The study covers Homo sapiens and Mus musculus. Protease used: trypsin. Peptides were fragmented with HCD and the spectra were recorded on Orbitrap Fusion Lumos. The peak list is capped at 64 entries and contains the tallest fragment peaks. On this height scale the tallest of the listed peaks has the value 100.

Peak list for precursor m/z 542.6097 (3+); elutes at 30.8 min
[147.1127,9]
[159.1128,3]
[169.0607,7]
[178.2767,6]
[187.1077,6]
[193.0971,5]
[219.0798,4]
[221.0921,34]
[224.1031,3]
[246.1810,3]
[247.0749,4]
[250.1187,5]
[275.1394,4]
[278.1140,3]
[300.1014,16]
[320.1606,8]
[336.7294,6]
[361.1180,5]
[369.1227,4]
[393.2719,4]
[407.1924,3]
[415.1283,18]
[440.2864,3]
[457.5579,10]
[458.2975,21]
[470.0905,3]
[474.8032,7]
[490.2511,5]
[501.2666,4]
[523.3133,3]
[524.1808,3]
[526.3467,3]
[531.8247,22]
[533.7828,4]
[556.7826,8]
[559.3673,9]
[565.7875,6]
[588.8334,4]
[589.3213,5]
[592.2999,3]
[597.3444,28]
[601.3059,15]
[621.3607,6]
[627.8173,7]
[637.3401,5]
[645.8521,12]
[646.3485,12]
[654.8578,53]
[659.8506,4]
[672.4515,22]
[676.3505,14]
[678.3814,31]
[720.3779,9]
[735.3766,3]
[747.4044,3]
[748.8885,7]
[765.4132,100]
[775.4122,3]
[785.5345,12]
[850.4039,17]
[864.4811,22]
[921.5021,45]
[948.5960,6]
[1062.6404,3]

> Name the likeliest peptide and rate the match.
1. EGMDMNYIIQRKK	0.99

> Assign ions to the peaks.
147.1127 y1 +K
559.3673 y4 +QRK
672.4515 y5 +I
336.7294 y5(2+)
785.5345 y6 +I
393.2719 y6(2+)
948.5960 y7 +Y
474.8032 y7(2+)
1062.6404 y8 +N
531.8247 y8(2+)
597.3444 y9(2+) +M
654.8578 y10(2+) +D
720.3779 y11(2+) +M
748.8885 y12(2+) +G
523.3133 y8-NH3(2+)
588.8334 y9-NH3(2+)
645.8521 y10-H2O(2+)
646.3485 y10-NH3(2+)
169.0607 b2-H2O
300.1014 b3-H2O
415.1283 b4-H2O
361.1180 DMN internal
524.1808 DMNY internal
526.3467 IQRK internal

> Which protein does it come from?
SAP30-binding protein (SAP30BP, Q9UHR5, Homo sapiens), residues 145 to 157; number of other genes with the same peptide: 1.